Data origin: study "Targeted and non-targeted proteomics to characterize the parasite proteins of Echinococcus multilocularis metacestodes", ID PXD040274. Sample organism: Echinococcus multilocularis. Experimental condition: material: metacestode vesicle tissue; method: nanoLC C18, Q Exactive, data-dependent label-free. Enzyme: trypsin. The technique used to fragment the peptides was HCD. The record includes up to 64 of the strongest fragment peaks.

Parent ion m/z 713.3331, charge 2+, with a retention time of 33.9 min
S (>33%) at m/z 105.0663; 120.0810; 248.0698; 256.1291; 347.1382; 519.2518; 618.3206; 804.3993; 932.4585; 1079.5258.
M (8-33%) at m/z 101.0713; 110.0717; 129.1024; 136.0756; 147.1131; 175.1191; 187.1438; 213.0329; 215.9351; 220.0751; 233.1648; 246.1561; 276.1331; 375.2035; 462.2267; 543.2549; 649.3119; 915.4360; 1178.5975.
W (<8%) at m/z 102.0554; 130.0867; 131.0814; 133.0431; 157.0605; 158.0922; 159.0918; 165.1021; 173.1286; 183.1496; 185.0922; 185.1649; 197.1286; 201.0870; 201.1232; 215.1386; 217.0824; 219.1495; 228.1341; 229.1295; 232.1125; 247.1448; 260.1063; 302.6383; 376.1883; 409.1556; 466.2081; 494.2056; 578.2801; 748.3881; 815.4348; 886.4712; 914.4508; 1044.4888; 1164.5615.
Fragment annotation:
101.07  immonium Q
102.06  immonium E
120.08  immonium F
133.04  immonium C(cam)
158.09  y1-NH3
159.09  immonium W
175.12  y1
201.09  internal EA
217.08  internal SE
219.15  internal VF-CO
220.08  a2
229.13  y2-NH3
232.11  internal C[Carbamidomethyl]V-CO
246.16  y2
247.14  internal VF
248.07  b2
260.11  internal C[Carbamidomethyl]V
276.13  internal FQ
347.14  b3
375.20  internal VFQ
462.23  y4
466.21  a4
494.21  b4
519.25  y5
618.32  y6
804.40  y7
914.45  y8-H2O
915.44  y8-NH3
932.46  y8
1079.53  y9
1178.60  y10
Possible sequences: {"SC[Carbamidomethyl]VFQWVGSEAR": "99%"}
Modified residues: carbamidomethylation on C2
Chemical formula: C62H92N18O19S
Calculated mass: 1424.6507 Da
Precursor mass error: +0.7 ppm
Explained intensity: 65%
Bond coverage: 9 of 11
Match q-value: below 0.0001
Order not fixed by the main ion series: S1-C2, S9-E10